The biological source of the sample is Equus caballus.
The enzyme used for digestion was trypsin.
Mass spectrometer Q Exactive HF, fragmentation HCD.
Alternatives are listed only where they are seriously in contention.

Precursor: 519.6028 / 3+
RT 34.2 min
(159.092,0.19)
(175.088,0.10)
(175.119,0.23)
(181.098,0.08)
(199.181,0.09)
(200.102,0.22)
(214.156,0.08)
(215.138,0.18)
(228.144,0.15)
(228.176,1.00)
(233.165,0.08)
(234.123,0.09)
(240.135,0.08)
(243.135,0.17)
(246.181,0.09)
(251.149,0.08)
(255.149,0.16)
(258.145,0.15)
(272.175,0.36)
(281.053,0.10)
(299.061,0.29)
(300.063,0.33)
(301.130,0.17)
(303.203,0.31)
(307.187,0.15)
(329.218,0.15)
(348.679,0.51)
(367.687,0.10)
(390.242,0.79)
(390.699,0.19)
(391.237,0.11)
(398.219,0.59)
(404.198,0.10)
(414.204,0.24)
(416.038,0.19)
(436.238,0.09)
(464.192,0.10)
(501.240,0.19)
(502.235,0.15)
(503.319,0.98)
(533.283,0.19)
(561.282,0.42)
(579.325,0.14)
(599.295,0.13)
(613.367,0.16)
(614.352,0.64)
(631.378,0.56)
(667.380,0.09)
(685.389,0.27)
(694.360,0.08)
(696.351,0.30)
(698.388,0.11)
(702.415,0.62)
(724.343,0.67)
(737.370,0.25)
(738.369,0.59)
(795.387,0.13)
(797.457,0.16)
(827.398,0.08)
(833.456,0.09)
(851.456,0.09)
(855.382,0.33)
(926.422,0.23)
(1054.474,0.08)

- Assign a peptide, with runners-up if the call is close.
  FLHYYMAQLSGVK
Match confidence: confident, 99%
Close rivals: nothing close

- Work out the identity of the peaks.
  internal-AQ at 200.10, a2 at 233.17, internal-LSG-H2O at 240.14, y2 at 246.18, internal-LH at 251.15, internal-LSG at 258.15, internal-HY at 301.13, y3 at 303.20, y6-H2O++ at 307.19, b3 at 398.22, internal-HYY at 464.19, y5 at 503.32, a4 at 533.28, b4 at 561.28, y6-H2O at 613.37, y6-NH3 at 614.35, y6 at 631.38, y7-NH3 at 685.39, a5 at 696.35, y7 at 702.42, b5 at 724.34, y8 at 833.46, b6 at 855.38, b7 at 926.42, b8 at 1054.47

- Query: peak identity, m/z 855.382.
  The identity of the m/z 855.382 peak is b6: the first 6 residues (FLHYYM), charge 1+.

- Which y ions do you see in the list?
  y2, y3, y5, y6, y7 and y8.